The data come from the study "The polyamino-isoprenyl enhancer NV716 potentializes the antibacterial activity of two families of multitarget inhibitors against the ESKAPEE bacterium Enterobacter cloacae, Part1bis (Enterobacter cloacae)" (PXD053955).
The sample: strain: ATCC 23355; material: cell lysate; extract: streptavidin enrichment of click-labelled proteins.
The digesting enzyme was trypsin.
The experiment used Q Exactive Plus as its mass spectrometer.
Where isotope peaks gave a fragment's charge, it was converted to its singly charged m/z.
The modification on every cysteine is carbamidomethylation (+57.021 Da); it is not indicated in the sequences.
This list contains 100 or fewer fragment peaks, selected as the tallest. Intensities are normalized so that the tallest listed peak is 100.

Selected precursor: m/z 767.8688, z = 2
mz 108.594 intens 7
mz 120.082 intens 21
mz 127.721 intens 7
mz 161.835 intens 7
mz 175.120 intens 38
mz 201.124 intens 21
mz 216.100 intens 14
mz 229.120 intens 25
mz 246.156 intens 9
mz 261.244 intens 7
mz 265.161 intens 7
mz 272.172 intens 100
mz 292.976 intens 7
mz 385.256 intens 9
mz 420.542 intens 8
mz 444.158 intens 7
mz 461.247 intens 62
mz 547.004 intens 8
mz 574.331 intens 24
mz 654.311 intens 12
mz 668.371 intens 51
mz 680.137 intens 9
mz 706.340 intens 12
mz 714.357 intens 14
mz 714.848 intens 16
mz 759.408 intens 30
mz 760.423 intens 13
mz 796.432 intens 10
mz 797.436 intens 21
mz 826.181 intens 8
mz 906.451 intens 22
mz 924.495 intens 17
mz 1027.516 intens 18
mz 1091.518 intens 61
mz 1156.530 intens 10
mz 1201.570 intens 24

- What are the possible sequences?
  VESQGQM(ox)NALSQAR
Confidence in the match: 0.99

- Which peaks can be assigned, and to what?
  m/z 175.120: y(1)
m/z 201.124: a(2)
m/z 216.100: int(SQ)
m/z 229.120: b(2)
m/z 246.156: y(2)
m/z 461.247: y(4)
m/z 574.331: y(5)
m/z 759.408: y(7)
m/z 906.451: y(8)
m/z 1091.518: y(10)
m/z 1201.570: y(11)-H2O

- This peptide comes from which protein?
  Replicative helicase loader DnaC (dnaC, A0A7H8U9F4), residues 76 to 89.

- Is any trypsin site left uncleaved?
  No, none.

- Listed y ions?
  y1, y2, y4, y5, y7, y8 and y10.

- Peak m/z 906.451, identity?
  m/z 906.451 represents y(8), namely the last 8 residues (MNALSQAR), charge 1+.